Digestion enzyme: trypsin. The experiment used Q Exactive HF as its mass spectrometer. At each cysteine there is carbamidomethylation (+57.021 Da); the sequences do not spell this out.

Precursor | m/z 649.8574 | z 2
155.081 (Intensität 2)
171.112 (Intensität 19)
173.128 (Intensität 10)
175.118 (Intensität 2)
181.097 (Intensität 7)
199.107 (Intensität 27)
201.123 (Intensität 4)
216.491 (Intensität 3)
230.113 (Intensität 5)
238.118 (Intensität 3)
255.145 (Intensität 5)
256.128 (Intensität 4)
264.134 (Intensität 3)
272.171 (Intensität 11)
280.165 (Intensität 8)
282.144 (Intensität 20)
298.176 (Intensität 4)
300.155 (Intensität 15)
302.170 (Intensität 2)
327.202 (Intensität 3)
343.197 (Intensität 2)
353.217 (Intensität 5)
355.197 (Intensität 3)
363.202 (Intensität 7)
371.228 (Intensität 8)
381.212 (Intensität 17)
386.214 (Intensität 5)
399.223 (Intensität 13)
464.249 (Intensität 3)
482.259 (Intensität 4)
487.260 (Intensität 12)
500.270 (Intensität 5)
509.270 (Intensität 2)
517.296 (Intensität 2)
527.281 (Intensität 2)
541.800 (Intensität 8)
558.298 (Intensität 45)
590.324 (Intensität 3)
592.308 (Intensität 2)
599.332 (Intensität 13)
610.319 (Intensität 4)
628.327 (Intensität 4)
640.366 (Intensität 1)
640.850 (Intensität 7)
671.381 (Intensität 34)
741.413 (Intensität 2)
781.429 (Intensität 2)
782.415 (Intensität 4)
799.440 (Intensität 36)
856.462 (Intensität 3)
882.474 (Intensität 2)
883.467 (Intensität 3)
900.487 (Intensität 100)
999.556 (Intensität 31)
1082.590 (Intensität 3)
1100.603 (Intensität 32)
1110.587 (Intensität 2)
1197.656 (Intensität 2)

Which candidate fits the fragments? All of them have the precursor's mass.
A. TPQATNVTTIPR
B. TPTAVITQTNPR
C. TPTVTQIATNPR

C. Series b and y, matched ions: 6 for A, 10 for B and 18 for C.

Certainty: 99%
Fragment matches: y1 +R 175.118, y2 +P 272.171, y3 +N 386.214, y4 +T 487.260, y5 +A 558.298, y6 +I 671.381, y7 +Q 799.440, y8 +T 900.487, y9 +V 999.556, y10 +T 1100.603, y11 +P 1197.656, y11²⁺ 599.332, b2 +TP 199.107, b3 +T 300.155, b4 +V 399.223, b5 +T 500.270, b6 +Q 628.327, b7 +I 741.413, y2-NH3 255.145, y7-H2O 781.429, y7-NH3 782.415, y8-H2O 882.474, y8-NH3 883.467, y10-H2O 1082.590, y10-H2O²⁺ 541.800, y11-H2O²⁺ 590.324, b2-H2O 181.097, b3-H2O 282.144, b4-H2O 381.212, b5-H2O 482.259, b6-H2O 610.319, a2 171.112, a4 371.228, p-H2O²⁺ 640.850, int(TV-CO) 173.128, int(TV) 201.123, int(TQ) 230.113, int(PTV-H2O) 280.165, int(PTV) 298.176, int(TVT) 302.170, int(TQI) 343.197, int(PTVTQ) 527.281, int(PTVTQI) 640.366